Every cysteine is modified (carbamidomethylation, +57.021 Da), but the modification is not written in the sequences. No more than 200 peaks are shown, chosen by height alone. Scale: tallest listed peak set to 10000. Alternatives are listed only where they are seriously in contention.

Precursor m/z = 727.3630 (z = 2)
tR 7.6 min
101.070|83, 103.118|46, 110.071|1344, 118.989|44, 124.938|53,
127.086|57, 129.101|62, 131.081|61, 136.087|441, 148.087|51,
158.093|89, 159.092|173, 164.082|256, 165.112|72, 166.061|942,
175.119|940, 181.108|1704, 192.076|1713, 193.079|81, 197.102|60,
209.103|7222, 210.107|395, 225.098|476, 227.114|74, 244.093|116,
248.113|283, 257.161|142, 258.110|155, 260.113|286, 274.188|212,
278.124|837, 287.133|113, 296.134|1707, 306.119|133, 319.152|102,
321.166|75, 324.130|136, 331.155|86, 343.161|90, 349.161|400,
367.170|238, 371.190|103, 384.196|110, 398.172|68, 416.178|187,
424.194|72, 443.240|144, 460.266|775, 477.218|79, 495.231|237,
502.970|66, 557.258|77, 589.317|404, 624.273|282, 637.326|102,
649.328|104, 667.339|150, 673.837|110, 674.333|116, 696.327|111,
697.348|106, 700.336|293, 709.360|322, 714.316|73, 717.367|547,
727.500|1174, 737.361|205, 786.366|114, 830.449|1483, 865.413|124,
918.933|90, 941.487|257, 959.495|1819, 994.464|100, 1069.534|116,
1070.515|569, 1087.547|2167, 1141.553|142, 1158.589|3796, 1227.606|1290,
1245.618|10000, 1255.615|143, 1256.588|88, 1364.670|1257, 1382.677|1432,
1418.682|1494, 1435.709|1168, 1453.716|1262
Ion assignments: Imm-Q 101.070, Imm-H 110.071, y1-NH3+ 158.093, Imm-W 159.092, y1+ 175.119, a2+ 181.108, int. HS-CO 197.102, b2+ 209.103, b2+ M+1 210.107, int. HS 225.098, y2-NH3+ 257.161, int. QE 258.110, y2+ 274.188, b3-H2O+ 278.124, int. SAQ 287.133, b3+ 296.134, b4-H2O+ 349.161, b4+ 367.170, int. QEL 371.190, int. SAQE 416.178, int. HSAQ 424.194, y3-NH3+ 443.240, y3+ 460.266, b5-H2O+ 477.218, b5+ 495.231, b6+ 624.273, y5-NH3+ 700.336, a7+ 709.360, y5+ 717.367, b7+ 737.361, y6+ 830.449, b8+ 865.413, y7-H2O+ 941.487, y7+ 959.495, b9+ 994.464, y8-H2O+ 1069.534, y8-NH3+ 1070.515, y8+ 1087.547, y9-NH3+ 1141.553, y9+ 1158.589, y10-H2O+ 1227.606, y10+ 1245.618, y11-H2O+ 1364.670, y11+ 1382.677, p+ 1453.716
Putative peptide: AHSAQELQEWVR (99%)
PTMs: none
Formula: C63H96N20O20
Monoisotopic mass: 1452.7110 Da
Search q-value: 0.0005
Order taken from the database: none

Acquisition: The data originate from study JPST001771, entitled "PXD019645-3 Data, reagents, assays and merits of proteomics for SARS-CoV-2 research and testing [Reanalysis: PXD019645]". Cell lysates digested, peptides fractionated into many fractions (possibly stable isotope labelled), analysed by LC-MS/MS on an Orbitrap Fusion Lumos; reanalysed with MaxQuant. Sample details: material: cells. Protein digestion was performed with trypsin. Note that the instrument was Orbitrap Fusion Lumos.